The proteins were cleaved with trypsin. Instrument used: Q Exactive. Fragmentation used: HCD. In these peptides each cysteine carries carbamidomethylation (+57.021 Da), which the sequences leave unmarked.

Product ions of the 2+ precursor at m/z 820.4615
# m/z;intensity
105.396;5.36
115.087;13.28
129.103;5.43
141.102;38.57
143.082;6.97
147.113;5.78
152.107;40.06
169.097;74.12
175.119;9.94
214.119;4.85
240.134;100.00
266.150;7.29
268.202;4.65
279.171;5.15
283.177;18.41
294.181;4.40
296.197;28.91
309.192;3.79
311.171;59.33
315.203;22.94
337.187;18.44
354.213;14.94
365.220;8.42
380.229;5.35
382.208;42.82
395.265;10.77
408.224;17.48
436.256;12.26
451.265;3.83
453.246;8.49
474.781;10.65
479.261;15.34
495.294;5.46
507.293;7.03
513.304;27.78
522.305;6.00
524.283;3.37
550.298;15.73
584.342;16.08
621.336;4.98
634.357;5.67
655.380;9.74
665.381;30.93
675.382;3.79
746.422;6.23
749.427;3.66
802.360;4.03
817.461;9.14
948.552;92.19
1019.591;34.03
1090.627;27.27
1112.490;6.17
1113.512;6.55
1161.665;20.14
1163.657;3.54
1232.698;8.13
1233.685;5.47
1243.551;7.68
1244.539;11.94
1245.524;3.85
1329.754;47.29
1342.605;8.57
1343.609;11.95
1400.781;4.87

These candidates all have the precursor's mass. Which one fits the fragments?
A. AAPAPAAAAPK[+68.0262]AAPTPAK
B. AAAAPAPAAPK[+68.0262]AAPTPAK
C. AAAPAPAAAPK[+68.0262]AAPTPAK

Choose A, AAPAPAAAAPK[+68.0262]AAPTPAK. Tally of matched b and y ions: 22 for A, 16 for B and 20 for C.

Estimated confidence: 90%
Identified fragments:
| m/z | ion |
|---|---|
| 115.087 | a2 |
| 129.103 | y1-H2O |
| 141.102 | internal-AP-CO |
| 143.082 | b2 |
| 147.113 | y1 |
| 169.097 | internal-AP |
| 214.119 | internal-AAA |
| 240.134 | b3 |
| 266.150 | internal-PAP |
| 283.177 | a4 |
| 294.181 | internal-PK[+68.0262] |
| 311.171 | b4 |
| 315.203 | y3 |
| 337.187 | internal-APAP |
| 365.220 | internal-APK[+68.0262] |
| 380.229 | a5 |
| 382.208 | internal-PAAAA |
| 408.224 | b5 |
| 436.256 | internal-AAPK[+68.0262] |
| 451.265 | a6 |
| 474.781 | y9²⁺ |
| 479.261 | b6 |
| 495.294 | y5-H2O |
| 513.304 | y5 |
| 522.305 | a7 |
| 550.298 | b7 |
| 584.342 | y6 |
| 621.336 | b8 |
| 634.357 | internal-PK[+68.0262]AAPT |
| 655.380 | y7 |
| 665.381 | y14²⁺ |
| 749.427 | y16²⁺ |
| 948.552 | y9 |
| 1019.591 | y10 |
| 1090.627 | y11 |
| 1161.665 | y12 |
| 1232.698 | y13 |
| 1329.754 | y14 |
| 1400.781 | y15 |